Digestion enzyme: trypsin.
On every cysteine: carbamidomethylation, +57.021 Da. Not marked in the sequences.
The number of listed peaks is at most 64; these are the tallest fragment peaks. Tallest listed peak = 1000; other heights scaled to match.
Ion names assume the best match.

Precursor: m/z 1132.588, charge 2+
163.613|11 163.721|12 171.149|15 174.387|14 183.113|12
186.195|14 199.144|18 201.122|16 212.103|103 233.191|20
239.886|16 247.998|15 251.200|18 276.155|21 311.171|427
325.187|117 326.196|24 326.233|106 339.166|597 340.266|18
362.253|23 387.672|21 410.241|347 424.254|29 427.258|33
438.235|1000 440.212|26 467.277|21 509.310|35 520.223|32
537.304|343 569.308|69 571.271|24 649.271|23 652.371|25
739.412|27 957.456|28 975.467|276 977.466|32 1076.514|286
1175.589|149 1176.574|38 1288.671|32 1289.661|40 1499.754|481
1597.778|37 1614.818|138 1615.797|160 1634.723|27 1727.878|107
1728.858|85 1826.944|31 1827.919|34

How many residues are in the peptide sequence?
Peptide length = 21 residues.

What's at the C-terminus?
Lysine, K.

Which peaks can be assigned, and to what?
171.149 [int. VV-CO], 183.113 [int. VT-H2O], 199.144 [int. VV], 201.122 [int. VT], 212.103 [int. PN], 276.155 [y2], 311.171 [a4], 325.187 [int. PNL], 326.196 [int. PNL M+1], 339.166 [b4], 410.241 [a5], 424.254 [int. PNLV], 427.258 [int. VVID], 438.235 [b5], 440.212 [int. IDPN], 509.310 [a6], 520.223 [y4], 537.304 [b6], 571.271 [int. PTKED], 649.271 [y5], 957.456 [y8-H2O], 975.467 [y8], 1076.514 [y9], 1175.589 [y10], 1176.574 [y10 M+1], 1288.671 [y11], 1289.661 [y11 M+1], 1499.754 [y13], 1597.778 [y14-NH3], 1614.818 [y14], 1615.797 [y14 M+1], 1727.878 [y15], 1728.858 [y15 M+1], 1826.944 [y16], 1827.919 [y16 M+1]

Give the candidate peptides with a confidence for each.
[Gln->pyro-Glu]-QGGIVVIDPNLVTPTKEDEEK
Confidence: high

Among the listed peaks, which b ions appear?
b4, b5 and b6.